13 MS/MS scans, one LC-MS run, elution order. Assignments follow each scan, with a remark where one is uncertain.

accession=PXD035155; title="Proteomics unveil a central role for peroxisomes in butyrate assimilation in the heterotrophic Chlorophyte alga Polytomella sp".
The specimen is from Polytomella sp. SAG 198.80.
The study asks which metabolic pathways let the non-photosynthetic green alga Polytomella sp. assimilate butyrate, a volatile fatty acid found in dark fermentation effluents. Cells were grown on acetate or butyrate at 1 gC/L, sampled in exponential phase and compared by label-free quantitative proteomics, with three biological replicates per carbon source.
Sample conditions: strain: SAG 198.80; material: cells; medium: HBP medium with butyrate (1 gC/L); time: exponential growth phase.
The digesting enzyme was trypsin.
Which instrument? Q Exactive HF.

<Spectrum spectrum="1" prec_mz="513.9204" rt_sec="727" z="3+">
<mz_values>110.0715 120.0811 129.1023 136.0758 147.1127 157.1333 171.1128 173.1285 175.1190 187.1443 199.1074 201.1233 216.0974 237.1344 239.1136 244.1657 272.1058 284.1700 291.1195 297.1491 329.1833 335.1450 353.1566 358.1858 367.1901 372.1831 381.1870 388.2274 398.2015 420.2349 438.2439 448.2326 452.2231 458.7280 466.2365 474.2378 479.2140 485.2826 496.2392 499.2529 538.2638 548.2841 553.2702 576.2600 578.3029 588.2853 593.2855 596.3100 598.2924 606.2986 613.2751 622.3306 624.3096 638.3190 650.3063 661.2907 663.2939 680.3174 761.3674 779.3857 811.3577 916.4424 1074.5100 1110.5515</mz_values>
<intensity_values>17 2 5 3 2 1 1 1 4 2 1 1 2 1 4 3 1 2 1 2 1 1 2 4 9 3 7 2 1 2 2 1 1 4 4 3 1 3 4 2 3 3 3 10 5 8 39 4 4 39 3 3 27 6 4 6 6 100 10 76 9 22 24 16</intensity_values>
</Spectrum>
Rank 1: HTNISAHVSPC[Propionamide]FR, more likely than not, 75%
Peak assignments: 110.0715: H immonium, 120.0811: F immonium, 173.1285: internal-IS-CO, 175.1190: y1, 201.1233: internal-IS, 216.0974: internal-TN, 237.1344: internal-HV, 239.1136: b2, 272.1058: internal-PC[Propionamide], 297.1491: y4²⁺, 329.1833: internal-TNI, 335.1450: b3-H2O, 353.1566: b3, 372.1831: b7-H2O²⁺, 381.1870: b7²⁺, 438.2439: a4, 448.2326: b4-H2O, 458.7280: y7²⁺, 466.2365: b4, 474.2378: b9²⁺, 553.2702: b5, 576.2600: y4-NH3, 593.2855: y4, 596.3100: a6, 606.2986: b6-H2O, 624.3096: b6, 663.2939: y5-NH3, 680.3174: y5, 761.3674: b7, 779.3857: y6, 916.4424: y7, 1074.5100: y9

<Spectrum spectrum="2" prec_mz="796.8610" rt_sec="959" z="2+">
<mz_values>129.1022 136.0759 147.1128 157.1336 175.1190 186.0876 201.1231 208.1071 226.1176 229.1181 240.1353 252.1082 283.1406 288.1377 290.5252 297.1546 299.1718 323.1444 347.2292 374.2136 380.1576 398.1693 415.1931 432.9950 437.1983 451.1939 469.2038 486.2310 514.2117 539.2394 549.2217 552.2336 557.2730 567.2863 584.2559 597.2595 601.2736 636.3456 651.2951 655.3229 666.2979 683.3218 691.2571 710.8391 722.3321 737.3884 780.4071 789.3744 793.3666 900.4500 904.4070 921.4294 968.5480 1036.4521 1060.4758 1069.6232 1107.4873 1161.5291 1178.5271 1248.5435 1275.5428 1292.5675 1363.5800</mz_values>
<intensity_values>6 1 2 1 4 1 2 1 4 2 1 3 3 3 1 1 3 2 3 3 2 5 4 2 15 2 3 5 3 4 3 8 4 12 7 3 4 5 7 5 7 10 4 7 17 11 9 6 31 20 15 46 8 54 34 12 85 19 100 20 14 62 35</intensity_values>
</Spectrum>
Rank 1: VEDSTC[Carbamidomethyl]YTYVAAGR with an M+1 precursor, almost certain, 99%
PTMs: carbamidomethylation on C6 | Calculated mass: 1590.6984 Da
Peak assignments: 136.0759: Y immonium, 175.1190: y1, 201.1231: a2, 229.1181: b2, 299.1718: internal-VAAG, 374.2136: y4, 514.2117: b5-H2O, 636.3456: y6, 737.3884: y7, 900.4500: y8, 1060.4758: y9, 1161.5291: y10, 1248.5435: y11, 1363.5800: y12

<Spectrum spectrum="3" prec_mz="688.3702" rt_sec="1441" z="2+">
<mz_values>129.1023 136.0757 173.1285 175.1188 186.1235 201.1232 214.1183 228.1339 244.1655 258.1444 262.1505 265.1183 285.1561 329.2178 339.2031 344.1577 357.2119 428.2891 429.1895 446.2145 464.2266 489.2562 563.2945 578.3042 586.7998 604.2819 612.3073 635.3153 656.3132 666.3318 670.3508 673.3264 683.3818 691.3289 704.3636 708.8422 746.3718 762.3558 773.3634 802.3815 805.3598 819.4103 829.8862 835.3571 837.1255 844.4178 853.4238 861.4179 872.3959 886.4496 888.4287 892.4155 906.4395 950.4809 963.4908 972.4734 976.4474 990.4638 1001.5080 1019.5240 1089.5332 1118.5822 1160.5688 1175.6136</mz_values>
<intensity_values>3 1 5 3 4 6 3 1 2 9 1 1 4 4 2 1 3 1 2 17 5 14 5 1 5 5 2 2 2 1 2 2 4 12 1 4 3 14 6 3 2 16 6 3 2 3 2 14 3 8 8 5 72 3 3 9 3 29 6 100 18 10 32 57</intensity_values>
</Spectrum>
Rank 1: SLGVLSQQVW[Oxidation]SR, highly likely, 90%
PTMs: oxidation on W10 | Calculated mass: 1374.7256 Da
Peak assignments: 173.1285: a2, 175.1188: y1, 201.1232: b2, 228.1339: internal-QV, 258.1444: b3, 262.1505: y2, 329.2178: a4, 339.2031: b4-H2O, 344.1577: internal-SQQ, 357.2119: b4, 446.2145: y3-H2O, 464.2266: y3, 563.2945: y4, 802.3815: y6-NH3, 819.4103: y6, 888.4287: y7-H2O, 906.4395: y7, 1001.5080: y8-H2O, 1019.5240: y8, 1175.6136: y10

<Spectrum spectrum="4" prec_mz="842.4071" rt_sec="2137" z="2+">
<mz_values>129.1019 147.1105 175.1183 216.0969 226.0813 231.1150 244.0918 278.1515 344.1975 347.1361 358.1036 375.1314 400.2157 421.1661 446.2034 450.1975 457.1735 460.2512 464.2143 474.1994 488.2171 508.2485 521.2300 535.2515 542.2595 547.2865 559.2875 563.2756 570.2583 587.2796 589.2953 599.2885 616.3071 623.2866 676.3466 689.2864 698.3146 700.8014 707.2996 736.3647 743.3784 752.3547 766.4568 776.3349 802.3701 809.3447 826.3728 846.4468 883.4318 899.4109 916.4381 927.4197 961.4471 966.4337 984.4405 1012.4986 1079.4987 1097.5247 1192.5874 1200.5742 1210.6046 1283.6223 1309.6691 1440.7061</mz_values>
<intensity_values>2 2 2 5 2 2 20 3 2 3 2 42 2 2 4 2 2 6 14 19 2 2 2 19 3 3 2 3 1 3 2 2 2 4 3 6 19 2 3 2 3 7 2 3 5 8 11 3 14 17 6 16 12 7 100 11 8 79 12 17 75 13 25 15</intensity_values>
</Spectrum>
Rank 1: GYIM[Oxidation]STLFYEPSTR with an M+3 precursor, more likely than not, 75%
Peak assignments: 175.1183: y1, 460.2512: y4, 589.2953: y5, 752.3547: y6, 899.4109: y7, 1012.4986: y8, 1200.5742: y10, 1283.6223: y11-CH4SO

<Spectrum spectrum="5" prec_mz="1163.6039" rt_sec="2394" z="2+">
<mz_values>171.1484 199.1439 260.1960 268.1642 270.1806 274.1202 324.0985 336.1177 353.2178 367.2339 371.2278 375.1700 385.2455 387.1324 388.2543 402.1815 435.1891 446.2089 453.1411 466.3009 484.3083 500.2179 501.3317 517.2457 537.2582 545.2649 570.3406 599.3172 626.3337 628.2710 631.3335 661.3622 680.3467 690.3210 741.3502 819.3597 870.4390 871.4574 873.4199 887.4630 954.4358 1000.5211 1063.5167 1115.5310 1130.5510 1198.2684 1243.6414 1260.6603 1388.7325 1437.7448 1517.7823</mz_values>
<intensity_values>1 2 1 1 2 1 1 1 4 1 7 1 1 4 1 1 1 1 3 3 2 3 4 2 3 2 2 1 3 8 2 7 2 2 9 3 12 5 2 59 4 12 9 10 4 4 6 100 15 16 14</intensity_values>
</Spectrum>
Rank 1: VVATLC[Carbamidomethyl]YEKPYLPEC[Carbamidomethyl]LQLK with an M+2 precursor, almost certain, 99%
PTMs: carbamidomethylation on C6 and carbamidomethylation on C15 | Calculated mass: 2323.1956 Da
Peak assignments: 171.1484: a2, 199.1439: b2, 260.1960: y2, 270.1806: b3, 274.1202: internal-LC[Carbamidomethyl], 324.0985: internal-C[Carbamidomethyl]Y, 353.2178: b4-H2O, 371.2278: b4, 375.1700: internal-TLC[Carbamidomethyl], 385.2455: internal-VATL, 387.1324: internal-PEC[Carbamidomethyl], 388.2543: y3, 402.1815: internal-C[Carbamidomethyl]LQ, 453.1411: internal-C[Carbamidomethyl]YE, 466.3009: b5-H2O, 484.3083: b5, 500.2179: internal-LPEC[Carbamidomethyl], 501.3317: y4, 626.3337: b6-H2O, 628.2710: internal-PEC[Carbamidomethyl]LQ, 661.3622: y5, 870.4390: y7-NH3, 887.4630: y7, 1063.5167: y17²⁺, 1243.6414: y10-NH3, 1260.6603: y10, 1437.7448: b12, 1517.7823: y12

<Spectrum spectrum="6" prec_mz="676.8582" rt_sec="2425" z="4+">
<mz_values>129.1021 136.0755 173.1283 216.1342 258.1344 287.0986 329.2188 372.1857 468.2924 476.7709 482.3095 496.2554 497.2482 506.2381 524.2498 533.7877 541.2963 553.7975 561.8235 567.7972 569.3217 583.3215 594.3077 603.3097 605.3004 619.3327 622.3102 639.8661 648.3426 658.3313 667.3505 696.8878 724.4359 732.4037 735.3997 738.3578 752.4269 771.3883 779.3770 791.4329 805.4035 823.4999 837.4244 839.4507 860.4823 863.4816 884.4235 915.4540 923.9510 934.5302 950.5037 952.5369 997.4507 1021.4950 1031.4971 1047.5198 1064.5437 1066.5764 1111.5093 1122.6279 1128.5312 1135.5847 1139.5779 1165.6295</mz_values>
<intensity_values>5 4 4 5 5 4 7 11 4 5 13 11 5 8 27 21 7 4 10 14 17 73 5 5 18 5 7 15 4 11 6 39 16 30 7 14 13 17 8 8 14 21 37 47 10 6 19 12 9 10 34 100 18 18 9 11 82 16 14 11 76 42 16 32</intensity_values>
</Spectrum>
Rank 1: SKIPEHVFQVINALPTSTHPM[Oxidation]TQL, highly likely, 90%
PTMs: oxidation on M21 | Calculated mass: 2703.4054 Da | Peptide ends: one end was not made by the enzyme
Peak assignments: 216.1342: b2, 329.2188: b3, 524.2498: internal-PTSTH, 533.7877: b9²⁺, 541.2963: y5-CH4SO, 583.3215: b10²⁺, 605.3004: y5, 639.8661: b11²⁺, 696.8878: b12²⁺, 732.4037: b13²⁺, 738.3578: internal-PEHVFQ, 791.4329: b7, 1031.4971: y9, 1064.5437: y10-CH4SO, 1066.5764: b9, 1111.5093: y10-NH3, 1128.5312: y10, 1165.6295: b10

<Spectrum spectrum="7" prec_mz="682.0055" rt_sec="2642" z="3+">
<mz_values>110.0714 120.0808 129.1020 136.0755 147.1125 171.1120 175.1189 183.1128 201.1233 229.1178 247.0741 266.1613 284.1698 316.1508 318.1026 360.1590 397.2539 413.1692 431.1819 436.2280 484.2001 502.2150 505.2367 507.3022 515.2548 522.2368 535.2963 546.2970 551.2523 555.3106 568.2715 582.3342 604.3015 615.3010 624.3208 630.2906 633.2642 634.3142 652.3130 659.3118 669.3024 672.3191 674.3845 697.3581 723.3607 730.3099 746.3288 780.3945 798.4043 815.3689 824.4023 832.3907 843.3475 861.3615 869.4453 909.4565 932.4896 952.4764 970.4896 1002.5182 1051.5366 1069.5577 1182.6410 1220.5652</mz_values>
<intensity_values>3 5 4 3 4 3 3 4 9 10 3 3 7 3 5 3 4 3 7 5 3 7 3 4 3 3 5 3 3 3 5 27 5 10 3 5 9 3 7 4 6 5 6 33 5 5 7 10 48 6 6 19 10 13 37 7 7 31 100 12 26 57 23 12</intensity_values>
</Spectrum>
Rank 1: LDSDLADMLVTATN[Deamidated]GQLHK with an M+1 precursor, highly likely, 90%
PTMs: deamidation on N14 | Calculated mass: 2041.9990 Da
Peak assignments: 110.0714: H immonium, 129.1020: y1-H2O, 147.1125: y1, 201.1233: a2, 229.1178: b2, 247.0741: internal-DM, 266.1613: y2-H2O, 284.1698: y2, 316.1508: b3, 360.1590: internal-DML, 397.2539: y3, 413.1692: b4-H2O, 431.1819: b4, 436.2280: internal-GQLH, 507.3022: y4-H2O, 582.3342: y5, 615.3010: b6, 697.3581: y6, 780.3945: y7-H2O, 798.4043: y7, 843.3475: b8-H2O, 861.3615: b8, 869.4453: y8, 952.4764: y9-H2O, 970.4896: y9, 1051.5366: y10-H2O, 1069.5577: y10, 1182.6410: y11

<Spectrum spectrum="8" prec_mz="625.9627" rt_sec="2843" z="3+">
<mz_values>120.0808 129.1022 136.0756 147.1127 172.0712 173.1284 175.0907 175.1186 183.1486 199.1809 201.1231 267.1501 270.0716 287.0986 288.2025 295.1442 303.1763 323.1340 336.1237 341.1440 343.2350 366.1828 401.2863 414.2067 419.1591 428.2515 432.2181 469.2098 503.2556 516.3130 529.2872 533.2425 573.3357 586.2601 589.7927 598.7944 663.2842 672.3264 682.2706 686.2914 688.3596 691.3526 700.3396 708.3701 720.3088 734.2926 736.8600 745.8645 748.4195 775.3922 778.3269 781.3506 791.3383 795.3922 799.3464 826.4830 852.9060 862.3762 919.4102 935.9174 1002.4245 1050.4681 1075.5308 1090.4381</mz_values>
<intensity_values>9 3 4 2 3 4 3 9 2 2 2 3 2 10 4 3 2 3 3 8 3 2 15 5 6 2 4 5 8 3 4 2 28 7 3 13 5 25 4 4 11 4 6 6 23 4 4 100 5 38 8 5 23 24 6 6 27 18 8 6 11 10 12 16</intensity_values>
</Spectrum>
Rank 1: unidentified

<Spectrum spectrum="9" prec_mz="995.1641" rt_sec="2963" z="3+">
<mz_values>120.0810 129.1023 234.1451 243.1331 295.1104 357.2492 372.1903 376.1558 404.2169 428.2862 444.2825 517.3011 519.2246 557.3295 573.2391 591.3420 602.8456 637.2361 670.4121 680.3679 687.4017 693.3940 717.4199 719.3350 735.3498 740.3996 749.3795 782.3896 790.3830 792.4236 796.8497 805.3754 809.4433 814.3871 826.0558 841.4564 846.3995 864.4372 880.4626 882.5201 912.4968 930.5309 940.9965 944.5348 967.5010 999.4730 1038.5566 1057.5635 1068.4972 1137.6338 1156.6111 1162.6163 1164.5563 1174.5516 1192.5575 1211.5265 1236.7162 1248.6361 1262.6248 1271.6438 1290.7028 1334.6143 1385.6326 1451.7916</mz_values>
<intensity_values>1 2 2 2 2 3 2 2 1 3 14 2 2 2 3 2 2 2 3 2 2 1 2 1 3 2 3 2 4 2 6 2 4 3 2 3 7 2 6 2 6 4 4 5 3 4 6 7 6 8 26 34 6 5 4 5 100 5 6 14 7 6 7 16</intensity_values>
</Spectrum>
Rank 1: KDMM[Oxidation]DMLEFAGLHGVKPMIETFPLSK with an M+2 precursor, about even, 40%; KDM[Oxidation]MDMLEFAGLHGVKPMIETFPLSK with an M+2 precursor, about even, 40%; KDMMDM[Oxidation]LEFAGLHGVKPMIETFPLSK with an M+2 precursor, less likely, 5%
The fragments leave the site open.
Peak assignments (first sequence): 120.0810: F immonium, 129.1023: y1-H2O, 234.1451: y2, 444.2825: y4, 591.3420: y5, 637.2361: b5, 792.4236: y14²⁺, 796.8497: b14²⁺, 846.3995: b15²⁺, 1162.6163: y10, 1290.7028: y11, 1334.6143: b12-CH4SO

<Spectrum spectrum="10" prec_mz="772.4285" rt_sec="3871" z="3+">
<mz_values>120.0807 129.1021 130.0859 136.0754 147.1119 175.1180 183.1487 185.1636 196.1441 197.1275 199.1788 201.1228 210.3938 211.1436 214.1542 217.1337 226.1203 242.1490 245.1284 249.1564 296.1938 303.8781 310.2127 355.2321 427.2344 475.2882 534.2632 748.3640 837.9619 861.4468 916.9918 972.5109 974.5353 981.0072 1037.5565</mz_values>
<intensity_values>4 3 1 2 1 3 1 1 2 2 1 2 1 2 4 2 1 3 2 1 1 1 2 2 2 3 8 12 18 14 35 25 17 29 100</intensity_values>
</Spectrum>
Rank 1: no peptide assigned

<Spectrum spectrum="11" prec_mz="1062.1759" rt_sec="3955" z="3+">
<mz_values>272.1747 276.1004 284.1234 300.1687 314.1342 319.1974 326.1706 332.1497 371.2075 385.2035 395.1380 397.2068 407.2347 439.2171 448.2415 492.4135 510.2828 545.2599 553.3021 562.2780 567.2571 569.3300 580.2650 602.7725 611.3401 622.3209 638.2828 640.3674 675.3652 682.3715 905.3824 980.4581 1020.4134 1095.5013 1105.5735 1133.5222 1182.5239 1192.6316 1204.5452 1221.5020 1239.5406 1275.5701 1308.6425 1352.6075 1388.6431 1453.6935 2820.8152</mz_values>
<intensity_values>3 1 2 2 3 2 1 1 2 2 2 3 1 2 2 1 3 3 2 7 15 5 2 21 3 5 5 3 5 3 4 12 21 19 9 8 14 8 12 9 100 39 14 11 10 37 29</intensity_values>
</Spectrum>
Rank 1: WLAYC[Carbamidomethyl]NPDLAALITETLGSDSW[Dioxidation]INETAK, highly likely, 85%
PTMs: carbamidomethylation on C5 and dioxidation on W22 | Calculated mass: 3183.5070 Da
Peak assignments: 272.1747: a2, 300.1687: b2, 319.1974: y3, 326.1706: internal-PDL, 371.2075: b3, 395.1380: internal-AYC[Carbamidomethyl], 397.2068: internal-PDLA, 448.2415: y4, 545.2599: y5-NH3, 562.2780: y5, 675.3652: y6, 905.3824: b7, 980.4581: y8, 1020.4134: b8, 1095.5013: y9, 1133.5222: b9, 1182.5239: y10, 1204.5452: b10, 1239.5406: y11, 1275.5701: b11, 1352.6075: y12, 1388.6431: b12, 1453.6935: y13

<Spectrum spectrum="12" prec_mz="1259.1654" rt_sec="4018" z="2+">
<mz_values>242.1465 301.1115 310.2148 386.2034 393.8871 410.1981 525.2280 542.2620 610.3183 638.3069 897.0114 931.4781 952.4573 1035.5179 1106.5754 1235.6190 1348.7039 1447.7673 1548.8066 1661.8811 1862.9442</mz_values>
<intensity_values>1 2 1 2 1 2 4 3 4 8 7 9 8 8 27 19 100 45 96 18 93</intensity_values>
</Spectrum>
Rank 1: QLADNISNLTVLEASW[Dioxidation]LSEILR, less likely, 35%
Peak assignments: 242.1465: b2, 301.1115: internal-ADN, 410.1981: b4-H2O, 525.2280: b5-NH3, 542.2620: b5, 638.3069: b6-NH3, 931.4781: y7-NH3, 952.4573: b9-NH3, 1106.5754: y9, 1235.6190: y10, 1348.7039: y11, 1447.7673: y12, 1548.8066: y13, 1661.8811: y14, 1862.9442: y16

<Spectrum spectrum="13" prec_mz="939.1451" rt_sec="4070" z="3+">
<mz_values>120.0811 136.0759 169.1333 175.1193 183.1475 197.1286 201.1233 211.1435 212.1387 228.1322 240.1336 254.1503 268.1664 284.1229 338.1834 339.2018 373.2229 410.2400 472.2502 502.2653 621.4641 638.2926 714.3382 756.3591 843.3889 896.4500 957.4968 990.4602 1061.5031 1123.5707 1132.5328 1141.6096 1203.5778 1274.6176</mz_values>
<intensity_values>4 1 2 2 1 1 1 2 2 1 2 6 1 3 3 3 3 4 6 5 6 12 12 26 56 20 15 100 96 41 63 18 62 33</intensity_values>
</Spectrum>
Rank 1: GGLPADVM[Oxidation]ALTVPVGFAAAAFSTW[Dioxidation]VYR, about even, 40%
Peak assignments: 120.0811: F immonium, 136.0759: Y immonium, 169.1333: internal-VP-CO, 175.1193: y1, 183.1475: internal-LP-CO, 197.1286: internal-VP, 201.1233: internal-TV, 211.1435: internal-LP, 228.1322: b3, 254.1503: internal-PVG, 268.1664: internal-GLP, 284.1229: internal-PAD, 338.1834: y2, 339.2018: internal-GLPA, 638.2926: y4-NH3, 756.3591: y5, 843.3889: y6, 990.4602: y7, 1061.5031: y8, 1123.5707: b12-H2O, 1132.5328: y9, 1141.6096: b12, 1203.5778: y10, 1274.6176: y11